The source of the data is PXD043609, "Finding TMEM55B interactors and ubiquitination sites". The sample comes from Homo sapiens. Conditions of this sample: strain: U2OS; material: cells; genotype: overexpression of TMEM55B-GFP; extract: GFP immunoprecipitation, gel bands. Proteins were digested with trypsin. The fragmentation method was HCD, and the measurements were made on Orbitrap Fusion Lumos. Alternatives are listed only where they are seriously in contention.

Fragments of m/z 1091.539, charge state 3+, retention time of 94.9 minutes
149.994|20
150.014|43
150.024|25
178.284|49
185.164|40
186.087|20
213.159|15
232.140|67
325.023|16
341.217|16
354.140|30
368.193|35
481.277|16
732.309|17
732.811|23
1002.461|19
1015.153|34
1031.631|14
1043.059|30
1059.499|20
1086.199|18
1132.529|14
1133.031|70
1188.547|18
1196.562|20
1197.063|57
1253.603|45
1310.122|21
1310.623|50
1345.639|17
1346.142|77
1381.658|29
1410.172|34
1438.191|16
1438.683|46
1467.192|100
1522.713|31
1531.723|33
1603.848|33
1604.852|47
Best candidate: LVQGGGAANLQFIQALLDSEEENDRAWDGR
Match confidence: highly likely
PTMs: none; Elemental formula: C140H218N42O49; Calculated monoisotopic mass: 3271.5858 Da; Matched intensity: 29%; Bonds covered: 10 of 29; Species: Homo sapiens; Order not shown by the fragments: L1-V2, G5-A7, N9-L10, F12-I13, Q14-D18, S19-D28, G29-R30
Fragment assignments:
m/z 185.164: a2
m/z 213.159: b2
m/z 232.140: y2
m/z 341.217: b3
m/z 732.309: y12 2+
m/z 732.811: y12 2+ isotope
m/z 1002.461: y17 2+
m/z 1132.529: y19 2+
m/z 1196.562: y20 2+
m/z 1310.122: y22 2+
m/z 1310.623: y22 2+ isotope
m/z 1345.639: y23 2+
m/z 1438.191: y26 2+
m/z 1438.683: y26 2+ isotope